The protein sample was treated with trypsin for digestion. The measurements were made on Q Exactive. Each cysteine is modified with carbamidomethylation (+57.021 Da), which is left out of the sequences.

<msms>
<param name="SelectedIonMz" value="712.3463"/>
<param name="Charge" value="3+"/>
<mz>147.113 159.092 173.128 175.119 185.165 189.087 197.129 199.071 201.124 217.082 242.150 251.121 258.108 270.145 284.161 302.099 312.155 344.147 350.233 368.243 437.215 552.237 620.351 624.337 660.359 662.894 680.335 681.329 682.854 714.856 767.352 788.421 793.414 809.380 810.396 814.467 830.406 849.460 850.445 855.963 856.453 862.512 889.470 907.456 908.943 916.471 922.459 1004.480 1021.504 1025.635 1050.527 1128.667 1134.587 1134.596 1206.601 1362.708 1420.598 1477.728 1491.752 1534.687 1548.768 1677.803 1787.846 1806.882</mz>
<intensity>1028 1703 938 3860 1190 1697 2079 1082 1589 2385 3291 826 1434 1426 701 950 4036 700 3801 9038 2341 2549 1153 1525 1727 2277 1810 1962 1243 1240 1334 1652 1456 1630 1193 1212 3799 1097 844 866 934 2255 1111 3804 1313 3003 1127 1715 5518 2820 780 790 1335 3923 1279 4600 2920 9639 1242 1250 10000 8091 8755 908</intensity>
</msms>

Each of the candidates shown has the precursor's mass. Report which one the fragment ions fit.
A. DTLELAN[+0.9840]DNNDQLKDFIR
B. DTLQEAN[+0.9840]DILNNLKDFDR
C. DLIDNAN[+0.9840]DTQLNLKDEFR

Selected: B, DTLQEAN[+0.9840]DILNNLKDFDR.

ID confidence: fairly high
Identified fragments:
m/z 1548.768: y13
m/z 1477.728: y12
m/z 1787.846: y15-H2O
m/z 1677.803: y14
m/z 1021.504: y8
m/z 1362.708: y11
m/z 312.155: b3-H2O
m/z 175.119: y1
m/z 907.456: y7
m/z 830.406: y14-H2O²⁺
m/z 242.150: int LQ
m/z 552.237: y4
m/z 217.082: b2
m/z 437.215: y3
m/z 680.335: y5
m/z 1004.480: y8-NH3
m/z 189.087: a2
m/z 624.337: y10²⁺
m/z 793.414: y6
m/z 258.108: int QE
m/z 1134.587: y9
m/z 199.071: b2-H2O
m/z 302.099: int AN[+0.9840]D
m/z 344.147: int N[+0.9840]DI